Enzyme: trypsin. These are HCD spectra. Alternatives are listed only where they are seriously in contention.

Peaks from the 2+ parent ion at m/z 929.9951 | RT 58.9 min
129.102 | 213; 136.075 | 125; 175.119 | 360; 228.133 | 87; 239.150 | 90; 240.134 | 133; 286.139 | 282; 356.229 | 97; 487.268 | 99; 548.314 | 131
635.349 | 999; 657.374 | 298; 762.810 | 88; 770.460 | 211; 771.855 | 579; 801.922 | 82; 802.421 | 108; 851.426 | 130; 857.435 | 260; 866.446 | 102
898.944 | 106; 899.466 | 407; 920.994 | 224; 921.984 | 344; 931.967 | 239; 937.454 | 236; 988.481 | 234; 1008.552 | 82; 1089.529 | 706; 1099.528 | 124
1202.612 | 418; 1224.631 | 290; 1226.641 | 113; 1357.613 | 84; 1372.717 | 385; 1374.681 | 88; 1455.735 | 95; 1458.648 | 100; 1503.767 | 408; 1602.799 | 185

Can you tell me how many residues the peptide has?
It has 16 residues.

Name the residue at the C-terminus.
Arginine (R)

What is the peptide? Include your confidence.
KQVMGLITHTDSPYIR 99%

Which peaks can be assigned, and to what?
175.119: y1+, 548.314: y4+, 635.349: y5+, 851.426: y7+, 988.481: y8+, 1089.529: y9+, 1202.612: y10+, 1372.717: y12+, 1503.767: y13+, 801.922: y14++, 356.229: b3+, 487.268: b4+, 657.374: b6+, 770.460: b7+, 1008.552: b9+, 1224.631: b11+, 857.435: y15-NH3++, 239.150: b2-H2O+, 240.134: b2-NH3+, 920.994: prec-H2O++, 228.133: int QV, 136.075: immonium Y, 802.421: y14++ isotope